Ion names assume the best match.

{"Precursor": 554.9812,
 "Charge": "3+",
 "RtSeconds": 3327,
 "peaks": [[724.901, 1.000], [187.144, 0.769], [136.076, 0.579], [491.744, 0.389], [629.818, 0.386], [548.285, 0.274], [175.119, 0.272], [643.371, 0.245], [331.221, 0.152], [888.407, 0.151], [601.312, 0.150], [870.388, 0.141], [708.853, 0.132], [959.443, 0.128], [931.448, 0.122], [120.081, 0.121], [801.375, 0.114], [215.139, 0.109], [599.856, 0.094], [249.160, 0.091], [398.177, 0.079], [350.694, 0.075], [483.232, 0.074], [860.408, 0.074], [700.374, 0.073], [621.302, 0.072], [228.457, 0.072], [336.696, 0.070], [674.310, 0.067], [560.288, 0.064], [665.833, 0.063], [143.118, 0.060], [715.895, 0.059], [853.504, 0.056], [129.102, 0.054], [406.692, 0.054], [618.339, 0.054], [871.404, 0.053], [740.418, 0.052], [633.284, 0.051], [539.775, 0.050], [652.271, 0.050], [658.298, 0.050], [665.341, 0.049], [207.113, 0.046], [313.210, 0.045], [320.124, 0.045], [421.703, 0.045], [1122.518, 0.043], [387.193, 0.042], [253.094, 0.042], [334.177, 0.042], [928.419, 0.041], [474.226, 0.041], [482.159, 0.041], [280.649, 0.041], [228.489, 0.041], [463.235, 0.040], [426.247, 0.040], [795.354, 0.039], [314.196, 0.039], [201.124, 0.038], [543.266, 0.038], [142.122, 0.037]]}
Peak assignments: 136.076 imm Y, 175.119 y1, 187.144 a2, 201.124 internal-SL, 215.139 b2, 313.210 y2-18, 314.196 y2-17, 331.221 y2, 599.856 y10^2, 643.371 y11^2, 715.895 y12-18^2, 724.901 y12^2, 740.418 y6-17, 853.504 y7-17
Top candidate: TIYSSLQLQALNRR [very likely]
Chemical formula: C72H123N23O22
Precursor mass error: +0.3 ppm
Bonds covered: 5 of 13
From protein: Homeobox protein DLX-1 (DLX1, P56177)
Location: 133-146
Protein's organism: Homo sapiens

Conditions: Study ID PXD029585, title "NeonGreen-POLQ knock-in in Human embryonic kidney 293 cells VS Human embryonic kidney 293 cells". Organism(s): Homo sapiens. Recorded for this sample: strain: HEK-293T; material: nuclear extract; extract: mNeonGreen-Trap immunoprecipitation. Digestion: trypsin. MS2 spectra: HCD, acquired on Orbitrap Exploris 480.